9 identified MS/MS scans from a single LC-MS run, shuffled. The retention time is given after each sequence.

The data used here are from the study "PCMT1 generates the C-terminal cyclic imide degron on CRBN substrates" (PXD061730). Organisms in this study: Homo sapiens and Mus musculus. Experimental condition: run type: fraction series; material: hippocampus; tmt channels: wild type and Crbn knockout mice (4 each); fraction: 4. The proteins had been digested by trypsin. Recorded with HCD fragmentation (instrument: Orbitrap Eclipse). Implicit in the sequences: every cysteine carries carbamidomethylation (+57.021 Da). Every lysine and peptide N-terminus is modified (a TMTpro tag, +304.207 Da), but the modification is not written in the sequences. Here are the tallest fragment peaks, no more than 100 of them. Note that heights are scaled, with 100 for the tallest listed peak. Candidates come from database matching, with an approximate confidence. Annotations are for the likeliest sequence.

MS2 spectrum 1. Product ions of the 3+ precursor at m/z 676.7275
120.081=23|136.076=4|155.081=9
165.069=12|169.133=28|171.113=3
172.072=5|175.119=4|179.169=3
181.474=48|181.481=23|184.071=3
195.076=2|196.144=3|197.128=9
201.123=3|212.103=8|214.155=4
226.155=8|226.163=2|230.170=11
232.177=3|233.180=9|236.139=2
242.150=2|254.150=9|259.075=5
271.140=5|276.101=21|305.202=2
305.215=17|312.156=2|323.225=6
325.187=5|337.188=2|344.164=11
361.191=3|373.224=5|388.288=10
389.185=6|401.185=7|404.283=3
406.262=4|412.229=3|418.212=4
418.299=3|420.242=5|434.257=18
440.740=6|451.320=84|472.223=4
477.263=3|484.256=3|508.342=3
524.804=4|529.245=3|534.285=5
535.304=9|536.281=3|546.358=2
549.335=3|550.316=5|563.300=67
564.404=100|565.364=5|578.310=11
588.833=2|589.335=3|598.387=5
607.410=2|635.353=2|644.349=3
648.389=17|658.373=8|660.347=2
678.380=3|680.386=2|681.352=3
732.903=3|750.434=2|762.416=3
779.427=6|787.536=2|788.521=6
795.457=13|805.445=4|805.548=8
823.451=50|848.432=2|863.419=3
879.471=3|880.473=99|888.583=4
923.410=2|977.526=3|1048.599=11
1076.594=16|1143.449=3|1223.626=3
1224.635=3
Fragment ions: y1+ +K at 451.32; y1++ at 226.16; y2+ +L at 564.40; y4+ +QI at 805.55; b1+ +E at 434.26; b2+ +E at 563.30; b4+ +IF at 823.45; b5+ +G at 880.47; b6+ +P at 977.53; b7+ +V at 1076.59; b8+ +M(ox) at 1223.63; y4-H2O+ at 787.54; y4-NH3+ at 788.52; y5-CH4SO+ at 888.58; b3-H2O+ at 658.37; b4-H2O+ at 805.45; a1+ at 406.26; a2+ at 535.30; a3+ at 648.39; a4+ at 795.46; a7+ at 1048.60; internal-GP at 155.08; internal-PV-CO at 169.13; internal-PV at 197.13; internal-QI-CO at 214.16; internal-QI at 242.15; internal-GPV at 254.15; internal-M(ox)Q at 276.10; internal-PVM(ox) at 344.16; internal-M(ox)QI at 389.19; internal-GPVM(ox) at 401.19; internal-PVM(ox)Q at 472.22; F immonium at 120.08; whole tag at 305.22; b8+ M+1 at 1224.64
Match: EEIFGPVM(ox)QILK
Confidence in the match: 99%
Retention time: 153.4 min

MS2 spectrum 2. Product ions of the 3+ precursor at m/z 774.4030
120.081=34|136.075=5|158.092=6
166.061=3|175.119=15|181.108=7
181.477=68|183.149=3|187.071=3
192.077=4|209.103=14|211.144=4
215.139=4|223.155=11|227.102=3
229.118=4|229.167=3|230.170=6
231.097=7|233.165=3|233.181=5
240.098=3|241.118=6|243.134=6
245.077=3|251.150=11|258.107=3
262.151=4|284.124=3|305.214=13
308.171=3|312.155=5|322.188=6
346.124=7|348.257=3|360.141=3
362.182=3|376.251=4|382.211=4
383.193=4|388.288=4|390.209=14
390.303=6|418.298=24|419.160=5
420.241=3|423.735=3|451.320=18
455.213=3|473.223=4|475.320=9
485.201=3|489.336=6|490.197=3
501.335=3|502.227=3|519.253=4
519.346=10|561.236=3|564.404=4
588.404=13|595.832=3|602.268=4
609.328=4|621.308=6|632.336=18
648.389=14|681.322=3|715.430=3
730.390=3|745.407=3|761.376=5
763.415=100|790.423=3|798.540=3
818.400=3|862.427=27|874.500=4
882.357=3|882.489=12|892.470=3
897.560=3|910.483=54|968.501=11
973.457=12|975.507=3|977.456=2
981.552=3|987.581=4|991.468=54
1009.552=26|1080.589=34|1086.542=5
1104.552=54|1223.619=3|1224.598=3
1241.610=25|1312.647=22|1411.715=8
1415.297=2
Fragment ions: y1+ +R at 175.12; y2+ +S at 262.15; y3+ +Q at 390.21; y4+ +E at 519.25; y5+ +L at 632.34; y6+ +E at 761.38; y7+ +T at 862.43; y8+ +E at 991.47; y9+ +L at 1104.55; y10+ +H at 1241.61; y10++ at 621.31; y11+ +A at 1312.65; y12+ +V at 1411.72; b1+ +L at 418.30; b2+ +T at 519.35; b3+ +E at 648.39; b4+ +D at 763.42; b5+ +F at 910.48; b6+ +V at 1009.55; b7+ +A at 1080.59; b8++ +H at 609.33; b10++ +LE at 730.39; y1-NH3+ at 158.09; y4-NH3+ at 502.23; y8-H2O+ at 973.46; y9-H2O+ at 1086.54; b2-H2O+ at 501.34; b4-H2O+ at 745.41; b5-H2O+ at 892.47; a1+ at 390.30; a5+ at 882.49; a6+ at 981.55; internal-AH-CO at 181.11; internal-AH at 209.10; internal-LE-CO at 215.14; internal-HL-CO at 223.16; internal-TE at 231.10; internal-EQ-H2O at 240.10; internal-LE at 243.13; internal-ED at 245.08; internal-HL at 251.15; internal-EQ at 258.11; internal-VAH at 308.17; internal-AHL at 322.19; internal-TED at 346.12; internal-ETE at 360.14; internal-LETE at 473.22; F immonium at 120.08; whole tag at 305.21
Match: LTEDFVAHLETELEQSR
Confidence in the match: 99%
Retention time: 167.5 min

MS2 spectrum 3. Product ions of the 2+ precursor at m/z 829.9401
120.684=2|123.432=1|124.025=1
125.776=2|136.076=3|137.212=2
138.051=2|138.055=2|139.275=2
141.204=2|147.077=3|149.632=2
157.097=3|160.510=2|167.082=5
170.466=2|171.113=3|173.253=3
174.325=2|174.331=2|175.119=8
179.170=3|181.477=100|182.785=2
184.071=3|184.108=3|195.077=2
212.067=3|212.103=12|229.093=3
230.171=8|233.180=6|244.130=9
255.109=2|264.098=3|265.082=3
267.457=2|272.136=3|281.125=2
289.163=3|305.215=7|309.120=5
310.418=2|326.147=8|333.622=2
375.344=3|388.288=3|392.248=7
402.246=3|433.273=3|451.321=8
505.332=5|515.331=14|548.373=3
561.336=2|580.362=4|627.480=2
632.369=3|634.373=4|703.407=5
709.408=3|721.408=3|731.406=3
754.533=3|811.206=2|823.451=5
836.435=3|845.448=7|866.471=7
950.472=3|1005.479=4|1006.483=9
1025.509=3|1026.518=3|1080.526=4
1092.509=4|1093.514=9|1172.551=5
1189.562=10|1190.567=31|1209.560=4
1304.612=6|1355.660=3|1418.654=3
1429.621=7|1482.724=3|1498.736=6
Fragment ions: y1+ +K at 451.32; y2+ +E at 580.36; y3+ +E at 709.41; y4+ +N at 823.45; y6+ +SD at 1025.51; b1+ +S at 392.25; b2+ +L at 505.33; b3+ +E at 634.37; b4+ +S at 721.41; b5+ +D at 836.44; b6+ +N at 950.47; whole tag at 305.22; y6+ M+1 at 1026.52
Match: SLESDNEEK
Confidence in the match: 99%
Retention time: 68.6 min

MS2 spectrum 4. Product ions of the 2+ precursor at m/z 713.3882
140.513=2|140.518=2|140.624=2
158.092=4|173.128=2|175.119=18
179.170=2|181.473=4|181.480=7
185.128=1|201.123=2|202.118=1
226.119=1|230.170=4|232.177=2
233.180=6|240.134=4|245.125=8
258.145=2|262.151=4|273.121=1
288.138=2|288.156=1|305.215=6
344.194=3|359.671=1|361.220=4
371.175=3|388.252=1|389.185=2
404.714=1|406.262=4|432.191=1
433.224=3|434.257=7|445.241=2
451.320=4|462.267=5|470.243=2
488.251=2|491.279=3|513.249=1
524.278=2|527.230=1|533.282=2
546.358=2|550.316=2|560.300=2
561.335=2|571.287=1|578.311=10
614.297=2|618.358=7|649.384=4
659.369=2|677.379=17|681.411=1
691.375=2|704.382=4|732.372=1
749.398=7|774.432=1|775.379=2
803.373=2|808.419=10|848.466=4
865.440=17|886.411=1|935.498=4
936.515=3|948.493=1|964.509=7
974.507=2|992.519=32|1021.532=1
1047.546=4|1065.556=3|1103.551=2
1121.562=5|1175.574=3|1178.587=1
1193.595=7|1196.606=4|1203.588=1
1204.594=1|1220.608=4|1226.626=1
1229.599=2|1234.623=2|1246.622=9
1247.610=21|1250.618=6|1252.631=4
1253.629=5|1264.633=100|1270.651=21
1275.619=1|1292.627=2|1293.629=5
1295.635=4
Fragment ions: y1+ +R at 175.12; y2+ +S at 262.15; y3+ +V at 361.22; y4+ +T at 462.27; y5+ +V at 561.34; y6+ +G at 618.36; y7+ +M at 749.40; y8+ +V at 848.47; y9+ +S at 935.50; y10+ +G at 992.52; b1+ +E at 434.26; b2+ +G at 491.28; b3+ +S at 578.31; b4+ +V at 677.38; b5+ +M at 808.42; b6+ +G at 865.44; b7+ +V at 964.51; b8+ +T at 1065.56; y1-NH3+ at 158.09; y2-NH3+ at 245.13; y3-NH3+ at 344.19; y4-NH3+ at 445.24; y7-NH3+ at 732.37; y10-H2O+ at 974.51; y10-NH3++ at 488.25; b3-H2O+ at 560.30; b4-H2O+ at 659.37; b8-H2O+ at 1047.55; a1+ at 406.26; a3+ at 550.32; a4+ at 649.38; a7+ at 936.52; p-H2O++ at 704.38; internal-GVT-H2O at 240.13; internal-GVT at 258.15; internal-VMG at 288.14; internal-TVS at 288.16; internal-MGVT at 389.19; whole tag at 305.22
Match: EGSVMGVTVSR
Confidence in the match: 99%
Retention time: 84.0 min

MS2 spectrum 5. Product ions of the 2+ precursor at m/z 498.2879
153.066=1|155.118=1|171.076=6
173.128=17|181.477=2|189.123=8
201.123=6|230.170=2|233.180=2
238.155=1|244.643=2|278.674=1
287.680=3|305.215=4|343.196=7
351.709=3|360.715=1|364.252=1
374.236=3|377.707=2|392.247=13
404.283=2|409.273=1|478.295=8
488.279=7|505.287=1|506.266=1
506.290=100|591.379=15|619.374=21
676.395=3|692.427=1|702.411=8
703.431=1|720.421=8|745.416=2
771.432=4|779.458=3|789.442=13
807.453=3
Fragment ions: y2+ +LG at 189.12; b1+ +S at 392.25; b2+ +N at 506.29; b3+ +I at 619.37; b4+ +T at 720.42; b5+ +S at 807.45; b2-H2O+ at 488.28; b4-H2O+ at 702.41; b5-H2O+ at 789.44; a1+ at 364.25; a2+ at 478.30; a3+ at 591.38; a4+ at 692.43; a5+ at 779.46; internal-SL-CO at 173.13; internal-SL at 201.12; whole tag at 305.22
Match: SNITSLG
Confidence in the match: 90%
Retention time: 78.1 min

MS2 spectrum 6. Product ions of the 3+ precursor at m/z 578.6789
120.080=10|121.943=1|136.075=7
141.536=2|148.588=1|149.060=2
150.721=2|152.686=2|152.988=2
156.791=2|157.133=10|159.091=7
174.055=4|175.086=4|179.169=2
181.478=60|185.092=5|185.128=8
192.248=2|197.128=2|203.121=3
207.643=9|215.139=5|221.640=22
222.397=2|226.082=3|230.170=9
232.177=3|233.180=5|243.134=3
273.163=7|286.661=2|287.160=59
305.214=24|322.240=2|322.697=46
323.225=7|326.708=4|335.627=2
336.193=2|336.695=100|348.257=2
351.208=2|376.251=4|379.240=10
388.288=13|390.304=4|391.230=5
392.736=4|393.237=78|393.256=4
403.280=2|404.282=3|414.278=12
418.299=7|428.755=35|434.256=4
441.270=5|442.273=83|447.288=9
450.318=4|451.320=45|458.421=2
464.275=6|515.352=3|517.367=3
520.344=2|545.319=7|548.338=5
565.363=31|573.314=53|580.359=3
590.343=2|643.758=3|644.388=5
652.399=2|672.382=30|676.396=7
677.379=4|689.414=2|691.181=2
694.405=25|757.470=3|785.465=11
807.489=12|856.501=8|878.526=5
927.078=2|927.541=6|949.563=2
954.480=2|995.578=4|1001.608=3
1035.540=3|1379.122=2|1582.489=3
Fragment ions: y1+ +K at 451.32; y2+ +N at 565.36; y3+ +E at 694.41; y4+ +L at 807.49; y5+ +A at 878.53; y6+ +A at 949.56; b1+ +H at 442.27; b1++ at 221.64; b2+ +M at 573.31; b2++ at 287.16; b3+ +V at 672.38; b3++ at 336.70; b4+ +L at 785.47; b4++ at 393.24; b5+ +A at 856.50; b5++ at 428.76; b6+ +A at 927.54; b6++ at 464.28; y2-NH3+ at 548.34; y3-H2O+ at 676.40; y3-NH3+ at 677.38; a1+ at 414.28; a2+ at 545.32; a3+ at 644.39; a4+ at 757.47; internal-LA-CO at 157.13; internal-LA at 185.13; internal-LE-CO at 215.14; internal-LE at 243.13; whole tag at 305.21
Match: HMVLAALENK
Confidence in the match: 99%
Retention time: 126.1 min

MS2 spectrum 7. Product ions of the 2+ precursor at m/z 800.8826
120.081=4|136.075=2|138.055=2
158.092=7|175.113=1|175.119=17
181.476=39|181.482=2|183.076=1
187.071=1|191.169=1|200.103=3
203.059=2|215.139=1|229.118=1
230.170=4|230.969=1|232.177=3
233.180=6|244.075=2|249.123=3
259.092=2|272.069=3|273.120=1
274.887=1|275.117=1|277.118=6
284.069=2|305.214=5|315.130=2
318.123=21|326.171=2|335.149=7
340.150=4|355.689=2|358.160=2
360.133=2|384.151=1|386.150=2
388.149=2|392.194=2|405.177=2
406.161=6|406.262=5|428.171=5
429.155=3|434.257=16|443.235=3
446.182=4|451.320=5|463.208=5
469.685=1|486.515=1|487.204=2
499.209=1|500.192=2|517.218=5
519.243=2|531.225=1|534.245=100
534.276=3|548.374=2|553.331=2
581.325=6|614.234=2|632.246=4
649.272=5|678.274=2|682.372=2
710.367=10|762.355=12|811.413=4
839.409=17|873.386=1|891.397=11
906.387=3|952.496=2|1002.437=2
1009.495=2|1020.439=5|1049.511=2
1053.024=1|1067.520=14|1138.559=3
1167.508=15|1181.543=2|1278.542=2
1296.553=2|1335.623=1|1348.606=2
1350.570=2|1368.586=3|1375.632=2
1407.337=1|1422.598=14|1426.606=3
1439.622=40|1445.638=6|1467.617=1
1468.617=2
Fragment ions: y1+ +R at 175.12; y2+ +C at 335.15; y3+ +Q at 463.21; y4+ +A at 534.25; y5+ +D at 649.27; y6+ +L at 762.36; y7+ +E at 891.40; y8+ +E at 1020.44; y9+ +F at 1167.51; b1+ +E at 434.26; b2+ +F at 581.33; b3+ +E at 710.37; b4+ +E at 839.41; b5+ +L at 952.50; b6+ +D at 1067.52; b7+ +A at 1138.56; y1-NH3+ at 158.09; y2-NH3+ at 318.12; y3-NH3+ at 446.18; y4-NH3+ at 517.22; y5-NH3+ at 632.25; y7-H2O+ at 873.39; y8-H2O+ at 1002.44; b6-H2O+ at 1049.51; a1+ at 406.26; a2+ at 553.33; a3+ at 682.37; a4+ at 811.41; internal-DA at 187.07; internal-AQ at 200.10; internal-LD at 229.12; internal-FE-CO at 249.12; internal-EE at 259.09; internal-FE at 277.12; internal-DAQ at 315.13; internal-ELD-H2O at 340.15; internal-ELD at 358.16; internal-AQC at 360.13; internal-FEE-H2O at 388.15; internal-FEE at 406.16; internal-EELD at 487.20; internal-FEEL at 519.24; F immonium at 120.08; whole tag at 305.21
Match: EFEELDAQCR
Confidence in the match: 99%
Retention time: 89.0 min

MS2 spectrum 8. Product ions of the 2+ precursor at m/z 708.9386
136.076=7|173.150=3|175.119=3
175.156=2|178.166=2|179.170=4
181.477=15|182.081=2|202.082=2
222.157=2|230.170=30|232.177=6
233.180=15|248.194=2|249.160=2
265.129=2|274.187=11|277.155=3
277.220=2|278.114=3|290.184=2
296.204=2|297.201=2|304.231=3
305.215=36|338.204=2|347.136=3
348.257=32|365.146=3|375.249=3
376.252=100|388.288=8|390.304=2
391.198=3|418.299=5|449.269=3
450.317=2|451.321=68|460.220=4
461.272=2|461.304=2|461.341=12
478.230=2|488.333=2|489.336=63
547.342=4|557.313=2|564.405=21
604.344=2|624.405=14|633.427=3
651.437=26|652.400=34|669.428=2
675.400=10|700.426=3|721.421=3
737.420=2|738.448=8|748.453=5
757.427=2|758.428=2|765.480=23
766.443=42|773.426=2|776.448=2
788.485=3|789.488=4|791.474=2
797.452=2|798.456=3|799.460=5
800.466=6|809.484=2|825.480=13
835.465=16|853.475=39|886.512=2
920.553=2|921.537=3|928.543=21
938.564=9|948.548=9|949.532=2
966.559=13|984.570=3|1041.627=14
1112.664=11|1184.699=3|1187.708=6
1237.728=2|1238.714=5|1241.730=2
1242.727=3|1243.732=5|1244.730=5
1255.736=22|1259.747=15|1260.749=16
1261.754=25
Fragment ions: y1+ +K at 451.32; y2+ +I at 564.41; y3+ +S at 651.44; y4+ +N at 765.48; y5+ +Y at 928.54; y6+ +L at 1041.63; b1+ +A at 376.25; b2+ +L at 489.34; b3+ +Y at 652.40; b4+ +N at 766.44; b5+ +S at 853.48; b6+ +I at 966.56; y3-H2O+ at 633.43; y4-NH3+ at 748.45; b5-H2O+ at 835.47; b6-H2O+ at 948.55; b6-NH3+ at 949.53; a1+ at 348.26; a2+ at 461.34; a3+ at 624.41; a4+ at 738.45; a5+ at 825.48; a6+ at 938.56; p-NH3++ at 700.43; internal-NS at 202.08; internal-LY-CO at 249.16; internal-LY at 277.16; internal-YN at 278.11; internal-YNS-H2O at 347.14; internal-YNS at 365.15; internal-LYN at 391.20; internal-LYNS at 478.23; Y immonium at 136.08; whole tag at 305.22
Match: ALYNSIK
Confidence in the match: 99%
Retention time: 100.2 min

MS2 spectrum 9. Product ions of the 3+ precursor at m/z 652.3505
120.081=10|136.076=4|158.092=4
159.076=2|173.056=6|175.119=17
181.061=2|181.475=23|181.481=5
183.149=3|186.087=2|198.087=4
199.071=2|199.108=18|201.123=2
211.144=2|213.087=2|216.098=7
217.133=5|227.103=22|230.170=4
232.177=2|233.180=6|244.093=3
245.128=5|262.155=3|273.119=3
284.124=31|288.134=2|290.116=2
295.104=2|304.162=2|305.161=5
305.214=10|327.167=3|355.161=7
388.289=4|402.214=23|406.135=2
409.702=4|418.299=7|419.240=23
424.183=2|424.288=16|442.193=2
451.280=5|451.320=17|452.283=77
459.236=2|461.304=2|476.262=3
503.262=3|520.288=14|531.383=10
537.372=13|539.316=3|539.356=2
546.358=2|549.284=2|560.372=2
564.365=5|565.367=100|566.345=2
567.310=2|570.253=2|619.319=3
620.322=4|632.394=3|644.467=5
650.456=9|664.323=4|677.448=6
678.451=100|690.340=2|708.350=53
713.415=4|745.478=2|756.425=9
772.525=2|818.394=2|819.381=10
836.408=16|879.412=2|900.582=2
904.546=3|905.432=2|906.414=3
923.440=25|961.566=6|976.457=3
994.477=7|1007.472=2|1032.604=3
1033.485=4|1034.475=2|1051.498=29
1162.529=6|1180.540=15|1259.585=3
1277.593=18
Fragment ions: y1+ +R at 175.12; y3+ +PF at 419.24; y4+ +T at 520.29; y6+ +GM at 708.35; y7+ +Q at 836.41; y8+ +S at 923.44; y9+ +A at 994.48; y10+ +G at 1051.50; y11+ +E at 1180.54; y12+ +P at 1277.59; b1+ +F at 452.28; b2+ +I at 565.37; b3+ +L at 678.45; b5+ +PE at 904.55; b6+ +G at 961.57; b7+ +A at 1032.60; y1-NH3+ at 158.09; y2-NH3+ at 305.16; y3-NH3+ at 402.21; y4-NH3+ at 503.26; y6-H2O+ at 690.34; y7-H2O+ at 818.39; y7-NH3+ at 819.38; y7-H2O++ at 409.70; y8-H2O+ at 905.43; y8-NH3+ at 906.41; y10-H2O+ at 1033.49; y10-NH3+ at 1034.48; y11-H2O+ at 1162.53; y12-H2O+ at 1259.59; a1+ at 424.29; a2+ at 537.37; a3+ at 650.46; internal-AS at 159.08; internal-LP-CO at 183.15; internal-QG at 186.09; internal-SQ-H2O at 198.09; internal-TP at 199.11; internal-LP at 211.14; internal-SQ at 216.10; internal-PF-CO at 217.13; internal-PE at 227.10; internal-PF at 245.13; internal-SQG at 273.12; internal-PEG at 284.12; internal-GMT at 290.12; internal-PEGA at 355.16; internal-PEGAS at 442.19; internal-PEGASQ at 570.25; F immonium at 120.08; whole tag at 305.21
Match: FILPEGASQGMTPFR
Confidence in the match: 99%
Retention time: 137.8 min